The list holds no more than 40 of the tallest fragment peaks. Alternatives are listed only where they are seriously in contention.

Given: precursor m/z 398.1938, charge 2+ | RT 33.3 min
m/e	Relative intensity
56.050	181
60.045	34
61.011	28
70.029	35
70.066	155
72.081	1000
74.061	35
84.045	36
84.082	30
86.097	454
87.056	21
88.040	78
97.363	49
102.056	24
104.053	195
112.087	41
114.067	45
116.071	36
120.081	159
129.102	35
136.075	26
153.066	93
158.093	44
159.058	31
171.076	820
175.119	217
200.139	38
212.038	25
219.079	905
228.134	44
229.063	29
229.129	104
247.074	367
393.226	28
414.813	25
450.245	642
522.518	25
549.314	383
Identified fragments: y1 (175.12), y3 (393.23), y4 (450.25), y5 (549.31), b2 (247.07), y1-NH3 (158.09), y2-NH3 (229.13), b2-H2O (229.06), a1 (88.04), a2 (219.08), Imm-V (72.08), Imm-M (104.05), Imm-R-NH3 (112.09), Imm-F (120.08)
First choice: DMVGFAR (confidence 98%)
Molecular formula: C34H54N10O10S | Theoretical neutral mass: 794.3745 Da | Bonds covered: 4 of 6 | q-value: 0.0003 | Organism: Escherichia coli | Observed mass: 794.373 Da | Order taken from the database: D1-M2, F5-A6

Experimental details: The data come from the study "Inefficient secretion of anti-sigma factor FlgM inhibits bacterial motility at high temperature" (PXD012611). The material is from Escherichia coli. SLS lysis with heat and sonication, reduction, alkylation, trypsin digestion, C18 cleanup; pooled peptides split into 6 high-pH fractions for library; nanoLC C18 on Q Exactive Plus, DDA top10 for library, DIA 19 windows for samples. Recorded for this sample: run type: fraction series; material: cells; pool: peptides of all growth temperatures (37°C and 42°C); extract: high pH reversed-phase peptide fraction. Digestion of the proteins employed trypsin.